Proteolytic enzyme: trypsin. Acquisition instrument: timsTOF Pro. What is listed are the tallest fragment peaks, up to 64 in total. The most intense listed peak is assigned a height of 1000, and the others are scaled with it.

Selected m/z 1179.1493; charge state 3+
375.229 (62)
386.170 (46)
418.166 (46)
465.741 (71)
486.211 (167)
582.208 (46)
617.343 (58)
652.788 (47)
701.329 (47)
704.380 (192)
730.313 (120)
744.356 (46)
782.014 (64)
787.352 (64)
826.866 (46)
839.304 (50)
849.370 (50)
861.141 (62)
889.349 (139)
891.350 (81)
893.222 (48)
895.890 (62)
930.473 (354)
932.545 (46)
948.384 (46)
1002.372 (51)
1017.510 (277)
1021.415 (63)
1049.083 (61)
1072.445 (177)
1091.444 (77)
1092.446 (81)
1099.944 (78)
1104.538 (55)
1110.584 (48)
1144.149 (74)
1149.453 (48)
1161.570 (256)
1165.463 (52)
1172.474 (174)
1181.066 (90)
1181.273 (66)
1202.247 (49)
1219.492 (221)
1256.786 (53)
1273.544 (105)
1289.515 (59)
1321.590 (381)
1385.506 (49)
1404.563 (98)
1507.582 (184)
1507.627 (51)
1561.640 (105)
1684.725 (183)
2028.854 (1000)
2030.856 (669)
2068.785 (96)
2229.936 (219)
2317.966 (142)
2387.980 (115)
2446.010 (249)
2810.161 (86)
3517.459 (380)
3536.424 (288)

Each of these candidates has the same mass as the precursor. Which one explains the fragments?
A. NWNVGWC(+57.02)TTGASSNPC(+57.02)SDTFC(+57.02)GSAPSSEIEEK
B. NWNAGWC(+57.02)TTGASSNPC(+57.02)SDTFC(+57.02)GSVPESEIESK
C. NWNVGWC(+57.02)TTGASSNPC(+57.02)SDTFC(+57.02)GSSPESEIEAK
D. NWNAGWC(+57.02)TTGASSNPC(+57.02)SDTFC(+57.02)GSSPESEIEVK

Choice D, NWNAGWC(+57.02)TTGASSNPC(+57.02)SDTFC(+57.02)GSSPESEIEVK. The counts of b and y ions that match are 0 for A, 14 for B, 0 for C and 19 for D.

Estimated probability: 99%
Peak annotations: 375.229 = y3 +EVK | 617.343 = y5 +EI | 704.380 = y6 +S | 930.473 = y8 +PE | 465.741 = y8++ | 1017.510 = y9 +S | 1104.538 = y10 +S | 1161.570 = y11 +G | 1321.590 = y12 +C(+57.02) | 1684.725 = y15 +DTF | 2028.854 = y18 +PC(+57.02)S | 2229.936 = y20 +SN | 2387.980 = y22 +AS | 1273.544 = y24++ +TG | 486.211 = b4 | 889.349 = b7 +GWC(+57.02) | 1091.444 = b9 +TT | 1219.492 = b11 +GA | 1507.582 = b14 +SSN | 652.788 = y12-NH3++ | 1289.515 = b12-NH3 | 1092.446 = b9 isotope